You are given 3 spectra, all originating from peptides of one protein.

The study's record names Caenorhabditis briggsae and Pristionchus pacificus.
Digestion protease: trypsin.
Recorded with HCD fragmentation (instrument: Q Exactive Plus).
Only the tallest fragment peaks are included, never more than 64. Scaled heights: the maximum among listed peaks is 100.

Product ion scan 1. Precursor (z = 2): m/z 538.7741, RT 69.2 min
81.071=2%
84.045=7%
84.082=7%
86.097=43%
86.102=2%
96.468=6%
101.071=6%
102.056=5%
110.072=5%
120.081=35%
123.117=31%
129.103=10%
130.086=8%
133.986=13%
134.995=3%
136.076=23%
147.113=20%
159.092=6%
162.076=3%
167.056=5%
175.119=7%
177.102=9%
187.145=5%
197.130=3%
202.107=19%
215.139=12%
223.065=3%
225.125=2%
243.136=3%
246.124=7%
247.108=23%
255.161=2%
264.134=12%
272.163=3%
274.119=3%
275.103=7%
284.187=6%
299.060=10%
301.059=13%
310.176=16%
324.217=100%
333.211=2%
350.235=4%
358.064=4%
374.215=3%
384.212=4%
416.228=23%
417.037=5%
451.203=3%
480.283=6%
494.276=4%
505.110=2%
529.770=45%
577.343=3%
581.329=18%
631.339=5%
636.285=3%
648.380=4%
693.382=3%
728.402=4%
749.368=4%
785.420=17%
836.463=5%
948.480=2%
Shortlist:
#1 QYGFTGLYK (prob. 99%)
Assigned peaks:
  84.045 immonium Q-NH3
  84.082 immonium K-NH3
  86.097 immonium L/I
  101.071 a(1)+
  120.081 immonium F
  129.103 y(1)-H2O+
  130.086 y(1)-NH3+
  136.076 immonium Y
  147.113 y(1)+
  264.134 a(2)+
  272.163 int. TGL
  274.119 b(2)-H2O+
  275.103 b(2)-NH3+
  310.176 y(2)+
  384.212 y(7)-H2O++
  480.283 y(4)+
  529.770 p-H2O++
  581.329 y(5)+
  728.402 y(6)+
  749.368 b(7)-H2O+
  785.420 y(7)+
  948.480 y(8)+

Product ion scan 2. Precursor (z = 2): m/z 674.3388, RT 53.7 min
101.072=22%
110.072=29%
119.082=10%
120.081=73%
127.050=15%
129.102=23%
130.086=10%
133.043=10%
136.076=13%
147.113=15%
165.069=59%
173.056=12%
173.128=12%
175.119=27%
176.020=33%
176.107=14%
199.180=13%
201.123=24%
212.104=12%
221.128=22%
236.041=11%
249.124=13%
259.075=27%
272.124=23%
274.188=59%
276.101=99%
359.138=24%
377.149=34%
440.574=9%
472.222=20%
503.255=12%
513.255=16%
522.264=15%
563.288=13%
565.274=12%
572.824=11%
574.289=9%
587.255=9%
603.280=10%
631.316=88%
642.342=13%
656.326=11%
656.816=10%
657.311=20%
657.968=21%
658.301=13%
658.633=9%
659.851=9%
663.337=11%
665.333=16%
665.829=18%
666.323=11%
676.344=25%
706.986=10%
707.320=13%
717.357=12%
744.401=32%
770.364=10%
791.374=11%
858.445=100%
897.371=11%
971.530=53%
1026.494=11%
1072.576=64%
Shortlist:
#1 M[Oxidation]QTINLGANDVR (prob. 99%)
Assigned peaks:
  101.072 immonium Q
  175.119 y(1)+
  212.104 b(2)-CH4SO+
  259.075 b(2)-NH3+
  274.188 y(2)+
  276.101 b(2)+
  359.138 b(3)-H2O+
  377.149 b(3)+
  472.222 b(4)-H2O+
  503.255 y(4)+
  574.289 y(5)+
  587.255 b(5)-NH3+
  631.316 y(6)+
  642.342 p-CH4SO++
  665.333 p-H2O++
  665.829 p-NH3++
  717.357 b(6)+
  744.401 y(7)+
  858.445 y(8)+
  971.530 y(9)+
  1072.576 y(10)+

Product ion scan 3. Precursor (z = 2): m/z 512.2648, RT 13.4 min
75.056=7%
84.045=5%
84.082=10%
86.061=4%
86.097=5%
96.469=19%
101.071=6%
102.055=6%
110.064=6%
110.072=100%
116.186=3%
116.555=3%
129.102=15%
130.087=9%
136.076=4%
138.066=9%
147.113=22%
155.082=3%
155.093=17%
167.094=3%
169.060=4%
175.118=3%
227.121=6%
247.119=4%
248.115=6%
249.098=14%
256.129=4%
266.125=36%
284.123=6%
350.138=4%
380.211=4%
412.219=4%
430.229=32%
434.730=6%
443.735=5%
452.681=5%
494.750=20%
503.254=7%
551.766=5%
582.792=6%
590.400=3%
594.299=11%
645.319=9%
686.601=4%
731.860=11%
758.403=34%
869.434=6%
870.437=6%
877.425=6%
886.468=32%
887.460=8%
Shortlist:
#1 HQLSQPGEK (prob. 99%)
Assigned peaks:
  84.045 immonium E-H2O
  84.082 immonium K-NH3
  86.097 immonium L/I
  101.071 immonium Q
  102.055 immonium E
  110.072 immonium H
  129.102 y(1)-H2O+
  130.087 y(1)-NH3+
  147.113 y(1)+
  155.082 int. PG
  248.115 b(2)-H2O+
  249.098 b(2)-NH3+
  266.125 b(2)+
  284.123 int. PGE
  412.219 y(4)-H2O+
  430.229 y(4)+
  434.730 y(8)-H2O++
  443.735 y(8)++
  503.254 p-H2O++
  594.299 b(5)+
  645.319 y(6)+
  758.403 y(7)+
  869.434 y(8)-NH3+
  870.437 y(8)-NH3+ iso1
  886.468 y(8)+

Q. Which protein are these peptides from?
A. Mitochondrial carrier protein (WBGene00109202, A0A2A6BJV7, Pristionchus pacificus).

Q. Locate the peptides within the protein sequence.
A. HQLSQPGEK (128-136), QYGFTGLYK (214-222), MQTINLGANDVR (289-300).

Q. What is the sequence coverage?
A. 8% of the protein: 30 of 359 residues.